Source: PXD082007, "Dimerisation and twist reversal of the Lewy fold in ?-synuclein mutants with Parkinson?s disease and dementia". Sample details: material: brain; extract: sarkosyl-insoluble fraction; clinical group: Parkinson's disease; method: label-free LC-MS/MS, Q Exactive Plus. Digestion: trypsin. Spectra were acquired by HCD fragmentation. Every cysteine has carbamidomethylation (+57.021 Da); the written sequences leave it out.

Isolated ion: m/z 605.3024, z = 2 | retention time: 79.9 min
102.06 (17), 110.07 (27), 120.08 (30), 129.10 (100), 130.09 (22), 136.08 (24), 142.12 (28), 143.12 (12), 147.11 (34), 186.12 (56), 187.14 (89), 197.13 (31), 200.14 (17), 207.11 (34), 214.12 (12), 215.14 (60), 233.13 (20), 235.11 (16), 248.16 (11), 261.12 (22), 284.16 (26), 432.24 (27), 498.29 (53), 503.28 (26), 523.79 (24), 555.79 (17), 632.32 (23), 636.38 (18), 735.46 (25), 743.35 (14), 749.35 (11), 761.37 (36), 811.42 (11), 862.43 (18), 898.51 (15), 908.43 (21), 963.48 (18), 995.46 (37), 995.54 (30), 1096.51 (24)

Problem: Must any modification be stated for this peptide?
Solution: No.

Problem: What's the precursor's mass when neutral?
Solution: Multiplying (m/z − 1.00728) by 2 gives a neutral mass of 1208.590 Da.

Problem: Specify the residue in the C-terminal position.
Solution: Aspartate, symbol D.

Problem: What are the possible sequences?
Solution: {"ITSFEEAKGLD": 0.99}

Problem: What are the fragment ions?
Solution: a2 (187.14) | b2 (215.14) | internal-KG (186.12) | y9 (995.46) | y7 (761.37) | internal-SF-CO (207.11) | b2-H2O (197.13) | imm(F) (120.08) | y4 (432.24) | b3-H2O (284.16) | y5 (503.28) | y10 (1096.51) | y6 (632.32) | y8 (908.43) | b9 (963.48) | imm(E) (102.06) | internal-AK (200.14) | internal-SF (235.11) | y7-H2O (743.35)

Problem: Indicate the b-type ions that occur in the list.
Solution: b2 and b9.

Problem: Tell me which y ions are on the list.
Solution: y4, y5, y6, y7, y8, y9 and y10.

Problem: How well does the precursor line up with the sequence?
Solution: By calculation the m/z is 605.3035, which means an error of -1.8 ppm.

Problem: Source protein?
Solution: Protein phosphatase 3 catalytic subunit alpha (PPP3CA, Q08209), residues 467 to 477.